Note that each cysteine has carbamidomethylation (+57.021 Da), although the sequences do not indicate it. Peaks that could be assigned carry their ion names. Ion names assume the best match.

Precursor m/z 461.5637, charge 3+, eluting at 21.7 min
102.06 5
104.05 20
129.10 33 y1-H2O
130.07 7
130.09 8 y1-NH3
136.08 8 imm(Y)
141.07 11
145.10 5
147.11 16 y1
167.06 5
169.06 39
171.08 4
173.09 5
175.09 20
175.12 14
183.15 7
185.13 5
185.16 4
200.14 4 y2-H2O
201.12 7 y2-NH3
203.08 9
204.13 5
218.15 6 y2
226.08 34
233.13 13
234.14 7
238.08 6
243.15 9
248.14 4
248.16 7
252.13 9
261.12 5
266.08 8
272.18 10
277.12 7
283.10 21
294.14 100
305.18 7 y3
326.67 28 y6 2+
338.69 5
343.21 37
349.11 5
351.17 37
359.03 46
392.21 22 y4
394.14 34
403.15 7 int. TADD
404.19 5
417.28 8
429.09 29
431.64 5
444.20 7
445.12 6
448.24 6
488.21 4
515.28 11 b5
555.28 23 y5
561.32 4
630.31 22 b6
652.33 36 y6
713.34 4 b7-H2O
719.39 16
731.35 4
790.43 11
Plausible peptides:
  KVTADDTPYSSAK (confidence 0.99)
Monoisotopic mass: 1381.6725 Da
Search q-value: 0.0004
Species: Marchantia polymorpha
Precursor neutral mass: 1381.669 Da

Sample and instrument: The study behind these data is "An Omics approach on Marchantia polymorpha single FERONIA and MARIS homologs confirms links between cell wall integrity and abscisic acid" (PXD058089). Sample: Marchantia polymorpha. Conditions of this sample: run type: fraction series; material: thallus with rhizoids; pooled conditions: Tak-1, Tak-2, Mpfer-1, Mpmri-1; extract: strong cation exchange fractionation; fraction: SCX fraction 5. Cleaved with trypsin. The measurements used Q Exactive Plus as the mass spectrometer and HCD for fragmentation.